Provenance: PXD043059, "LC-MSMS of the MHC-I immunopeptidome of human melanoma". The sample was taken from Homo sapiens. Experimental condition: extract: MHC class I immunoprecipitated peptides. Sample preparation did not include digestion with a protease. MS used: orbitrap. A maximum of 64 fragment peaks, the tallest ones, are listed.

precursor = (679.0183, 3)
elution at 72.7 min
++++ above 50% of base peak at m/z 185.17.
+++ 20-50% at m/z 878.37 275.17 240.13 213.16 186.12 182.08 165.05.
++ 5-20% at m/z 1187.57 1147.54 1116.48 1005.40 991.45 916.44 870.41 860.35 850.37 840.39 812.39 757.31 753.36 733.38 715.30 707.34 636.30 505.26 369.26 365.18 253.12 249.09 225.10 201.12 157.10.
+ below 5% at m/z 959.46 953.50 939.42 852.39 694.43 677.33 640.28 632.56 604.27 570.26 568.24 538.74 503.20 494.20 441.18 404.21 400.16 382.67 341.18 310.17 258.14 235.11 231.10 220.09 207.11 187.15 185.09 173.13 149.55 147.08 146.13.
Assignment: LVLSPNHQYLYAMTEKQ [almost certain]
Mods: none
Calculated mass: 2034.0244 Da
Precursor error: +4.2 ppm
Explained intensity: 37%
Bond coverage: 8 of 16
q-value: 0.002
Source protein: Plexin-A1 (PLXNA1, Q9UIW2)
Protein positions: 490-506
Neutral mass: 2034.033 Da
Assignments:
* 185.17 = a2
* 213.16 = b2
* 275.17 = y2
* 707.34 = y6
* 505.26 = y4
* 870.41 = y7
* 753.36 = int PNHQYL
* 636.30 = y5
* 147.08 = y1
* 258.14 = y2-NH3
* 640.28 = int PNHQY
* 404.21 = y3
* 852.39 = y7-H2O